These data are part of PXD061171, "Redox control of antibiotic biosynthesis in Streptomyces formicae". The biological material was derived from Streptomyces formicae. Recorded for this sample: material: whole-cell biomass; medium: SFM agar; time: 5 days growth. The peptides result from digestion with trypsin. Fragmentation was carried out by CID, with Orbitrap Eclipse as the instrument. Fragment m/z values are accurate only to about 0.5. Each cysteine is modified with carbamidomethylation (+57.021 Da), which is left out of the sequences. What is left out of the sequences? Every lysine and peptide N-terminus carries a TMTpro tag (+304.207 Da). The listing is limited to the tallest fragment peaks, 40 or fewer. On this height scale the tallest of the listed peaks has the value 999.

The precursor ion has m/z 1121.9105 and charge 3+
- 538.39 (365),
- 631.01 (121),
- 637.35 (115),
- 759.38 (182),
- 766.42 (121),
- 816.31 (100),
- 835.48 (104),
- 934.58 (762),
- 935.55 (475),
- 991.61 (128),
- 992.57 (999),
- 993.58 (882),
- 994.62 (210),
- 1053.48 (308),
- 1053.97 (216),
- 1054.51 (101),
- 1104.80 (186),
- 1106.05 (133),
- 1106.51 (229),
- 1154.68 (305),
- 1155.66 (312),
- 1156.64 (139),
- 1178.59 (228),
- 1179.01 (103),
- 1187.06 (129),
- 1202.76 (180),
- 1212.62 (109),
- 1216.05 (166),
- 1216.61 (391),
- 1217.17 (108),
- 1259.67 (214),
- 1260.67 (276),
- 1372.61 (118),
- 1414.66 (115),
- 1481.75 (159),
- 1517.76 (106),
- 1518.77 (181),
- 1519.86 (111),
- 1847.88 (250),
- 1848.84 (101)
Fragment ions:
538.39 → y2
637.35 → y3
766.42 → y4
992.57 → y6
1202.76 → y8
1259.67 → y9
1517.76 → y12
759.38 → y12(2+)
816.31 → y13(2+)
1187.06 → y19(2+)
1216.05 → y20(2+)
835.48 → b5
934.58 → b6
991.61 → b7
1154.68 → b8
1053.48 → b17(2+)
935.55 → b6 isotope
Best hit: VGFNLVGYGCTTCIGNSGPLPEEVSK, very high
Formula: C135[13C]14H237N33[15N]4O46S2
Calculated mass: 3362.7136 Da
Precursor error: -1.2 ppm
Matched intensity: 50%
Backbone bonds with an ion: 12 of 25
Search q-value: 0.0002
Observed mass: 3362.710 Da
Stretches of unproven order: V1-L5, G9-C13, G15-S17, P19-L20, P21-E22, S25-K26